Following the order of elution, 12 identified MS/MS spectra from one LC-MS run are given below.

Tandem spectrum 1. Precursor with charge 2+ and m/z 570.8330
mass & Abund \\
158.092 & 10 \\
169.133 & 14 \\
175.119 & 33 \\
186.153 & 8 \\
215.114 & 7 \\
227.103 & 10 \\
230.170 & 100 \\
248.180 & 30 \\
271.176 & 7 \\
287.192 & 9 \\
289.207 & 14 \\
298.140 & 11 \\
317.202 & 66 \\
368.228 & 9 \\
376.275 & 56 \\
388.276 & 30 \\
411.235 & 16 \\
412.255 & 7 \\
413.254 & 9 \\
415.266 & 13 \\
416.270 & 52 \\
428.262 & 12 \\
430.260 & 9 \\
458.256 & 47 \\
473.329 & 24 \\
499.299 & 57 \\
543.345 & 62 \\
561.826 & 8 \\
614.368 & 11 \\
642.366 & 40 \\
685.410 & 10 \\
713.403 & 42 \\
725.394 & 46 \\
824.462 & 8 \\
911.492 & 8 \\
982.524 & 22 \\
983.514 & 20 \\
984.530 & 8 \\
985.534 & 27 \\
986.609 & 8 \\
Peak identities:
230.17,tag ion
317.20,b1
499.30,y5
416.27,b2
725.39,y7
713.40,b5
642.37,b4
175.12,y1
388.28,a2
411.24,y4-NH3
289.21,a1
428.26,y4
298.14,int. PEA
614.37,a4
158.09,y1-NH3
685.41,a5
227.10,int. PE
824.46,y8
561.83,precursor-H2O²⁺
215.11,y2-NH3
Top candidate: (+229.16)-SVPEAPVGR
Match probability: 0.99
Mods: a TMT 6/10/11-plex tag on the N-terminus; Matched intensity: 59%; Measured neutral mass: 1139.651 Da; Order taken from the database: P3-E4, P6-G8

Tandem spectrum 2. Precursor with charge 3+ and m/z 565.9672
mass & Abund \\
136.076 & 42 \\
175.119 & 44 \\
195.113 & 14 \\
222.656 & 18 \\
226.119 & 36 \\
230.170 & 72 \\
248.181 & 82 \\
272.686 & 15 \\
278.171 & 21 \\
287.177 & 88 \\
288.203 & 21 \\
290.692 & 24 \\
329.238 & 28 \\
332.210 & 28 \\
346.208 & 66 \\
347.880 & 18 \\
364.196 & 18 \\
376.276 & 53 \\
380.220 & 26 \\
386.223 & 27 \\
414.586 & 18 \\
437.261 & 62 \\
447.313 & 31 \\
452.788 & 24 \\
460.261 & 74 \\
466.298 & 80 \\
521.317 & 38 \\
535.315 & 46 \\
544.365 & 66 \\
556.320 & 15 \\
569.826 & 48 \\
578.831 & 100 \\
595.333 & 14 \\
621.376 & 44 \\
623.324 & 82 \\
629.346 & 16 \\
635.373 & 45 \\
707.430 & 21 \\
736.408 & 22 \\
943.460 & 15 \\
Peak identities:
287.18,y4²⁺
623.32,b3
460.26,b2
230.17,tag ion
175.12,y1
136.08,imm(Y)
736.41,b4
288.20,y2
278.17,y4-H2O²⁺
222.66,y3²⁺
556.32,y4-NH3
943.46,y8-NH3
595.33,a3
Top candidate: (+229.16)-TEYLSNADERLR
Match probability: 0.99
Mods: a TMT 6/10/11-plex tag on the N-terminus; Matched intensity: 33%; Measured neutral mass: 1694.880 Da; Order taken from the database: T1-E2, S5-D8

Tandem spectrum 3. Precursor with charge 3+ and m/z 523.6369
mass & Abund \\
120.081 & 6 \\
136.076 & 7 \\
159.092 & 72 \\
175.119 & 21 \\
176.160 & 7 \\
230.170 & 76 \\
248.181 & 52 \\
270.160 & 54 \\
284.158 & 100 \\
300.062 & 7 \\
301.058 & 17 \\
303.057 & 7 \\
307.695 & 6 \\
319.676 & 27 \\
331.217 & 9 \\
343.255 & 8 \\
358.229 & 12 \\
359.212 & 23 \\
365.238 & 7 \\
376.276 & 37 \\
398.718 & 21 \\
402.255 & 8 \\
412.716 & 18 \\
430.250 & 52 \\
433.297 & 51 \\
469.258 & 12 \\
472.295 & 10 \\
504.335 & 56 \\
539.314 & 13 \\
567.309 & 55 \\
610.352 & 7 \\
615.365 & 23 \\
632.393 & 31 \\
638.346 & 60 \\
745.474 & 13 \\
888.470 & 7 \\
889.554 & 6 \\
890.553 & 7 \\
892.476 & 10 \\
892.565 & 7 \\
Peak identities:
284.16,b3²⁺
230.17,tag ion
159.09,imm(W)
638.35,b4
504.34,y3
567.31,b3
430.25,b2
433.30,y2
376.28,y1
632.39,y4
319.68,b4²⁺
359.21,b1
615.37,y4-NH3
412.72,b5²⁺
745.47,y5
539.31,a3
469.26,b6²⁺
331.22,a1
402.26,a2
610.35,a4
Top candidate: (+229.16)-EAHAWLQAGK(+229.16)
Match probability: 0.99
Mods: a TMT 6/10/11-plex tag on the N-terminus and a TMT 6/10/11-plex tag on K10; Matched intensity: 73%; Measured neutral mass: 1567.889 Da; Order taken from the database: none

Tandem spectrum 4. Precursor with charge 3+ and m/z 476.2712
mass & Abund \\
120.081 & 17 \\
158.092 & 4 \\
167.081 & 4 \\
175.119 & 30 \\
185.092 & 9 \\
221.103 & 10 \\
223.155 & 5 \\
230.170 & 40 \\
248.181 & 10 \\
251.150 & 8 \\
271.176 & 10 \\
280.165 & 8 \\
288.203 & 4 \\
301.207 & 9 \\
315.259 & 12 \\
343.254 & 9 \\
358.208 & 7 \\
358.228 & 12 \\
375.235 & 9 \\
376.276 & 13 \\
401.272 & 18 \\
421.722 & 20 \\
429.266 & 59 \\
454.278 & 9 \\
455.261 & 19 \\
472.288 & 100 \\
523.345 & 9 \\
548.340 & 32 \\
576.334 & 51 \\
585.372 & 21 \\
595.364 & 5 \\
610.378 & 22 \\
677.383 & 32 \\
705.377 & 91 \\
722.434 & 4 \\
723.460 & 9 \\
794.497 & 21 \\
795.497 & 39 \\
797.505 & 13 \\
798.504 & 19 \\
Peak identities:
472.29,y4
705.38,b5
429.27,b3
576.33,b4
230.17,tag ion
548.34,a4
677.38,a5
175.12,y1
585.37,y5
421.72,b6²⁺
455.26,y4-NH3
401.27,a3
120.08,imm(F)
358.23,b2
271.18,y2-NH3
185.09,int. PS
375.24,y3
454.28,y4-H2O
301.21,b1
251.15,int. HL
358.21,y3-NH3
223.16,int. HL-CO
167.08,int. PS-H2O
722.43,y6
288.20,y2
158.09,y1-NH3
Top candidate: (+229.16)-AGAFEHLPSLR
Match probability: 0.99
Mods: a TMT 6/10/11-plex tag on the N-terminus; Matched intensity: 76%; Measured neutral mass: 1425.792 Da; Order taken from the database: none

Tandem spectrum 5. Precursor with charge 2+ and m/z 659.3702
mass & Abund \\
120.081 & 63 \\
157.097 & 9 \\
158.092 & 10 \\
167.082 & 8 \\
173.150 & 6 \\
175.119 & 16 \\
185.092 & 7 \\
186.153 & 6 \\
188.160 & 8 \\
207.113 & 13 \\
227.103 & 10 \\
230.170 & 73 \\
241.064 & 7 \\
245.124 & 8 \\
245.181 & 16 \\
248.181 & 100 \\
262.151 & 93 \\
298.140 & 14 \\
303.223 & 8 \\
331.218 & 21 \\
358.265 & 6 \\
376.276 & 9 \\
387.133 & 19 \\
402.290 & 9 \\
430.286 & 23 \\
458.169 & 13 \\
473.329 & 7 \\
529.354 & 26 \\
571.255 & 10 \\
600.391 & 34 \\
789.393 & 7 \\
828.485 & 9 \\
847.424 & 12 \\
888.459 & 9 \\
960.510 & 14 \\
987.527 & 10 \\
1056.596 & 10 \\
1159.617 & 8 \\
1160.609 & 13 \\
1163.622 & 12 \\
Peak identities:
262.15,y2
230.17,tag ion
600.39,b4
529.35,b3
430.29,b2
331.22,b1
175.12,y1
158.09,y1-NH3
987.53,y9
1056.60,b8
828.49,b6
402.29,a2
888.46,y8
303.22,a1
245.12,y2-NH3
789.39,y7
Top candidate: (+229.16)-TVVAPMLDSR
Match probability: 0.99
Mods: a TMT 6/10/11-plex tag on the N-terminus; Matched intensity: 48%; Measured neutral mass: 1316.726 Da; Order taken from the database: P5-M6, L7-D8

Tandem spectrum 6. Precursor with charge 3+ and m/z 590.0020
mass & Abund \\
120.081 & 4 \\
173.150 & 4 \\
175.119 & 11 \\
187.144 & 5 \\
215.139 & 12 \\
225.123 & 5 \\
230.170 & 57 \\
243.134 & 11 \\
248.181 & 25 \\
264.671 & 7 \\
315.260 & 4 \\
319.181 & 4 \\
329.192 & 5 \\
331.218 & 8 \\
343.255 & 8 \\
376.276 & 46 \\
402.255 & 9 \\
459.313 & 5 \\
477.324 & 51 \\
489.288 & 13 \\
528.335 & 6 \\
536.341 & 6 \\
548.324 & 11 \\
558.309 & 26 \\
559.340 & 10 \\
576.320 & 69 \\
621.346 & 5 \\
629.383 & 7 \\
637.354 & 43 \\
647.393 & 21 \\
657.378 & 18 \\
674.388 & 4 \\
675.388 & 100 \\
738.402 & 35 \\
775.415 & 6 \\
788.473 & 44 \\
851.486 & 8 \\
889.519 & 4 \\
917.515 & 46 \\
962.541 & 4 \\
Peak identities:
675.39,b5
576.32,b4
230.17,tag ion
477.32,y2
917.52,b7
376.28,y1
788.47,b6
637.35,y3
738.40,y4
558.31,b4-H2O
647.39,a5
657.38,b5-H2O
489.29,b3
215.14,int. LT
548.32,a4
243.13,int. IE
402.26,b2
851.49,y5
331.22,b1
225.12,int. IE-H2O
187.14,int. LT-CO
459.31,y2-H2O
889.52,a7
319.18,y3²⁺
Top candidate: (+229.16)-TASSVIELTC(+57.02)TK(+229.16)
Match probability: 0.99
Mods: a TMT 6/10/11-plex tag on the N-terminus, carbamidomethylation on C10 and a TMT 6/10/11-plex tag on K12; Matched intensity: 85%; Measured neutral mass: 1766.984 Da; Order taken from the database: none

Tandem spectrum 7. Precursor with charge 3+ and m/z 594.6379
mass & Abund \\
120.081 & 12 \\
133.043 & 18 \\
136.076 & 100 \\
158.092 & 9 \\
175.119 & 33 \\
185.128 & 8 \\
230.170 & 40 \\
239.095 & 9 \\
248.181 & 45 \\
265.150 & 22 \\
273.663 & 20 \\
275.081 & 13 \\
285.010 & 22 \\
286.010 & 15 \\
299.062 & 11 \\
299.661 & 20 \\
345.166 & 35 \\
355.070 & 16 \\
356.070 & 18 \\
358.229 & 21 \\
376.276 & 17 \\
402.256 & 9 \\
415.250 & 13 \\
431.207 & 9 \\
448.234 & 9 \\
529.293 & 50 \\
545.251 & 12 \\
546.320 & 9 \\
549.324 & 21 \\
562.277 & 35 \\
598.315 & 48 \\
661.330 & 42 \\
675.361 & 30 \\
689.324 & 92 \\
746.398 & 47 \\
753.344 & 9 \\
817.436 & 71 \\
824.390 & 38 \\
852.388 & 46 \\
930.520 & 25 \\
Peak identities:
136.08,imm(Y)
689.32,b4
817.44,y7
529.29,b3
746.40,y6
852.39,b5
661.33,a4
230.17,tag ion
824.39,a5
562.28,y4
175.12,y1
675.36,y5
930.52,y8
358.23,b1
133.04,imm(C(cam))
415.25,b2
275.08,int. NC(+57.02)
545.25,y4-NH3
431.21,y3-NH3
158.09,y1-NH3
448.23,y3
185.13,int. LA
Top candidate: (+229.16)-QGNC(+57.02)YLAALNC(+57.02)LR
Match probability: 0.99
Mods: a TMT 6/10/11-plex tag on the N-terminus, carbamidomethylation on C4 and carbamidomethylation on C11; Matched intensity: 68%; Measured neutral mass: 1780.892 Da; Order taken from the database: C11-L12

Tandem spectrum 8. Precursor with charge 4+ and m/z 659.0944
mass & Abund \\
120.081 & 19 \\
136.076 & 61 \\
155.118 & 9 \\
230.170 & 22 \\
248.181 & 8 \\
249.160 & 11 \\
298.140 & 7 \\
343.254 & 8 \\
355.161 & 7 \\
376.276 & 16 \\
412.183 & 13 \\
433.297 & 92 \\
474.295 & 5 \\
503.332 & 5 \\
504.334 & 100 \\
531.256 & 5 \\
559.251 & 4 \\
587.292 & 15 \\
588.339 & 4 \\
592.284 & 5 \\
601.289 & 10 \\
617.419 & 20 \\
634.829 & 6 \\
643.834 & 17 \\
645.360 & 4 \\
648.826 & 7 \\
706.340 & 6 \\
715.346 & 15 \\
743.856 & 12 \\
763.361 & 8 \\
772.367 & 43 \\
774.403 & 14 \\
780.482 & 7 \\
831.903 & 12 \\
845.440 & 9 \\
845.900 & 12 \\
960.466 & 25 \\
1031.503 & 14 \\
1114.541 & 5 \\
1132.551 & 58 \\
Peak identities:
504.33,y3
433.30,y2
136.08,imm(Y)
960.47,b7
230.17,tag ion
617.42,y4
120.08,imm(F)
376.28,y1
1031.50,b8
774.40,b5
845.44,b6
343.25,b1
780.48,y5
474.30,b2
1114.54,b9-CH4SO
645.36,b4
588.34,b3
Top candidate: (+229.16)-IMNGEADAM(+15.99)SLDGGFVYIAGK(+229.16)
Match probability: 0.90
Mods: a TMT 6/10/11-plex tag on the N-terminus, oxidation on M9 and a TMT 6/10/11-plex tag on K21; Matched intensity: 59%; Measured neutral mass: 2632.348 Da; Order taken from the database: M9-V16

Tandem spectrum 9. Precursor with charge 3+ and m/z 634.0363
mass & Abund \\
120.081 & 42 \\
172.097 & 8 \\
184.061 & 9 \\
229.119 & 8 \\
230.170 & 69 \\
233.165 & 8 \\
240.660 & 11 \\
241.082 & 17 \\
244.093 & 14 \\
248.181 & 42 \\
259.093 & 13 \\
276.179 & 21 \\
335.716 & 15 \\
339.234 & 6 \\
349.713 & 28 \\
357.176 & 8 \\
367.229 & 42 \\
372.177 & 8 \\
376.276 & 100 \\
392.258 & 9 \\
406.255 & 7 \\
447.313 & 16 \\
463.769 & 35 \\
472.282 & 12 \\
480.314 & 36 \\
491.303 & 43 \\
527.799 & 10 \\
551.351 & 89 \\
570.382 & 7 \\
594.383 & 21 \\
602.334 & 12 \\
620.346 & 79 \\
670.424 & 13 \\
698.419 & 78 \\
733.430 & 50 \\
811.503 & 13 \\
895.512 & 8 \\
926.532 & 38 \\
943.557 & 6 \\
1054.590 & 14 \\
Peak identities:
376.28,y1
551.35,b3
620.35,y3
698.42,b4
230.17,tag ion
733.43,y4
491.30,y2
367.23,b1
120.08,imm(F)
926.53,b6
480.31,b2
463.77,b6²⁺
349.71,b4²⁺
276.18,b3²⁺
1054.59,b7
244.09,int. DQ
811.50,b5
670.42,a4
602.33,y3-H2O
240.66,b2²⁺
527.80,b7²⁺
229.12,int. ID
357.18,int. IDQ
406.26,b5²⁺
339.23,a1
Top candidate: (+229.16)-HLAFIDQLIEDK(+229.16)
Match probability: 0.99
Mods: a TMT 6/10/11-plex tag on the N-terminus and a TMT 6/10/11-plex tag on K12; Matched intensity: 81%; Measured neutral mass: 1899.087 Da; Order taken from the database: none

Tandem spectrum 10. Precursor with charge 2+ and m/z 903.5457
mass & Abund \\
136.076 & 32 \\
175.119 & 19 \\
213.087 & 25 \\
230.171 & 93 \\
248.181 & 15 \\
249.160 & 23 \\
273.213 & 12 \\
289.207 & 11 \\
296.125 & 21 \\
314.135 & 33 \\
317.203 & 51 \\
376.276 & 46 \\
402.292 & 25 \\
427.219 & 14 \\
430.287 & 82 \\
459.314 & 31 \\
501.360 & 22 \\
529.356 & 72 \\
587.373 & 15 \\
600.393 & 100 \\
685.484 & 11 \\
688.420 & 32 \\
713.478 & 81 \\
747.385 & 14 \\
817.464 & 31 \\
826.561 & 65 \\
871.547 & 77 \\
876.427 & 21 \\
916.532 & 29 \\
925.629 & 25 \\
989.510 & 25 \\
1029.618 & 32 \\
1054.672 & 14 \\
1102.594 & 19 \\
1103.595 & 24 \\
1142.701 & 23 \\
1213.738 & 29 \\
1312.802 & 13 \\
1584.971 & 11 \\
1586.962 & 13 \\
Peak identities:
600.39,b4
230.17,tag ion
430.29,b2
713.48,b5
871.55,precursor-CH4SO²⁺
529.36,b3
826.56,b6
317.20,b1
376.28,y1
1029.62,y7-CH4SO
688.42,y4-CH4SO
817.46,y5-CH4SO
459.31,y2-CH4SO
1213.74,y9-CH4SO
916.53,y6-CH4SO
402.29,a2
925.63,b7
1142.70,y8-CH4SO
501.36,a3
587.37,y3-CH4SO
1054.67,b8
1312.80,y10-CH4SO
289.21,a1
685.48,a5
Top candidate: (+229.16)-SLVALLVETQM(+15.99)K(+229.16)
Match probability: 0.99
Mods: a TMT 6/10/11-plex tag on the N-terminus, oxidation on M11 and a TMT 6/10/11-plex tag on K12; Matched intensity: 76%; Measured neutral mass: 1805.077 Da; Order taken from the database: T9-M11

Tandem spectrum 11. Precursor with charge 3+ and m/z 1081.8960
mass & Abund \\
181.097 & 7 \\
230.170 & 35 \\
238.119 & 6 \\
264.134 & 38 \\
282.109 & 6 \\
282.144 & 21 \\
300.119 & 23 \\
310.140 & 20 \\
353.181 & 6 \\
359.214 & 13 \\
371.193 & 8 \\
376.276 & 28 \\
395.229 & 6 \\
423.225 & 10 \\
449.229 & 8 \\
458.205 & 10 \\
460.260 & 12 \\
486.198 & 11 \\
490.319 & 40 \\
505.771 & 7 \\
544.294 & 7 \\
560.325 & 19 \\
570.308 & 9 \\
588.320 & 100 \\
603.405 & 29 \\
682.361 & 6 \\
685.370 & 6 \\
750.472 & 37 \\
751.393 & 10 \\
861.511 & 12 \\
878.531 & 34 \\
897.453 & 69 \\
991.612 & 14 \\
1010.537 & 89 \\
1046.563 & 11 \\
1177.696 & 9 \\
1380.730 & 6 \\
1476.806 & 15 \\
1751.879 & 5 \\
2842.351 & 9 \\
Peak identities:
588.32,b3
1010.54,b7
897.45,b6
490.32,y2
750.47,y4
230.17,tag ion
878.53,y5
603.41,y3
376.28,y1
300.12,int. PSD
310.14,int. PPD
560.33,a3
1476.81,y10
991.61,y6
359.21,b1
861.51,y5-NH3
460.26,b2
486.20,int. PSDW
423.23,int. PPDL
570.31,b3-H2O
1177.70,y7
371.19,int. PTTA
685.37,b4
282.11,int. PSD-H2O
1380.73,b11
Top candidate: (+229.16)-ETQPPDLPTTALGGC(+57.02)PSDWIQFLNK(+229.16)
Match probability: 0.99
Mods: a TMT 6/10/11-plex tag on the N-terminus, carbamidomethylation on C15 and a TMT 6/10/11-plex tag on K25; Matched intensity: 81%; Measured neutral mass: 3242.666 Da; Order taken from the database: P5-D6, P8-A11, L12-C15, P16-D18

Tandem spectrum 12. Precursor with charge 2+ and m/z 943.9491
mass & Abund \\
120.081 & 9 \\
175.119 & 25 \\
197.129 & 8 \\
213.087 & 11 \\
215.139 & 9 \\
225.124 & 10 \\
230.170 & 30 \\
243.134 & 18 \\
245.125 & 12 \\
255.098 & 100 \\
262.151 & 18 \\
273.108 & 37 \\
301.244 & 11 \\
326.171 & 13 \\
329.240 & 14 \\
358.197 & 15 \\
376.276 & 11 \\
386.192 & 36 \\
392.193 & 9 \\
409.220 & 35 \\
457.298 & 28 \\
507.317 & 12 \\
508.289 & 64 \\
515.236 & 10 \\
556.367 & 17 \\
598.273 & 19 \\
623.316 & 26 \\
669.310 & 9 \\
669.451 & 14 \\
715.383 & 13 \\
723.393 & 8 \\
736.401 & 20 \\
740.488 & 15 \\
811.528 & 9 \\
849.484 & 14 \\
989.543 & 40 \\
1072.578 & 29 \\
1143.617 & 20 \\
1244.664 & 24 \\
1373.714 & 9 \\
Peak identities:
255.10,b2-H2O
508.29,y4
989.54,y9-CH4SO
273.11,b2
386.19,b3
409.22,y3
623.32,y5
175.12,y1
736.40,y6
598.27,b5-H2O
262.15,y2
243.13,int. EL
358.20,a3
849.48,y7
245.13,y2-NH3
225.12,int. EL-H2O
515.24,b4
120.08,imm(F)
392.19,y3-NH3
669.31,b6-H2O
215.14,int. EL-CO
Top candidate: (+42.01)-TELETAM(+15.99)GM(+15.99)IIDVFSR
Match probability: 0.99
Mods: acetylation on the N-terminus, oxidation on M7 and oxidation on M9; Matched intensity: 64%; Measured neutral mass: 1885.884 Da; Order taken from the database: T1-E2, T5-M9

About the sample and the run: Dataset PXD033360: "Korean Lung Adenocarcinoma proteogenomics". The material is from Homo sapiens. The sample: material: lung tissue; clinical group: never-smoker lung adenocarcinoma without EGFR or ALK alteration; extract: tryptic peptides, high-pH reversed-phase fraction, global proteome; fraction: 4. Peptides were produced with trypsin as the protease. Data were collected with HCD fragmentation on Q Exactive.